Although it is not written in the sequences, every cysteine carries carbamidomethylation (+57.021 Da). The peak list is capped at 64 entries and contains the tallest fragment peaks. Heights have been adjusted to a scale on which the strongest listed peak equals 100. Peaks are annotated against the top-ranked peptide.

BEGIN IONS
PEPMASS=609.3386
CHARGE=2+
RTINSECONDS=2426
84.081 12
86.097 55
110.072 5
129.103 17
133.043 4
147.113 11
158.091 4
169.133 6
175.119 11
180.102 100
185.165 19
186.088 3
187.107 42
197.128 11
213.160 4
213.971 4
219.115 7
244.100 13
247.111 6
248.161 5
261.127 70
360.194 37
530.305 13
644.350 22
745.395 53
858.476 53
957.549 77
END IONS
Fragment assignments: 175.119 is y1, 530.305 is y6, 644.350 is y7, 858.476 is y9, 957.549 is y10, 261.127 is b2, 360.194 is b3, 745.395 is b7, 158.091 is y1-NH3, 197.128 is b2-CH4SO, 185.165 is int. VL-CO, 186.088 is int. GAG, 213.160 is int. VL, 219.115 is int. M(+15.99)V-CO, 247.111 is int. M(+15.99)V, 86.097 is immonium L/I
Best match: IM(+15.99)VLTNGAGGIR [confident]
Mods: oxidation on M2; Mass error: +2.3 ppm; Share of listed intensity explained: 67%; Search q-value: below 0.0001; Neutral mass: 1216.663 Da

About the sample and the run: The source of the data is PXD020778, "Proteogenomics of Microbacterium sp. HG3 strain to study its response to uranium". Species of origin: Microbacterium sp. Experimental condition: strain: HG3. The digesting enzyme was trypsin. The measurements were made on Q Exactive HF.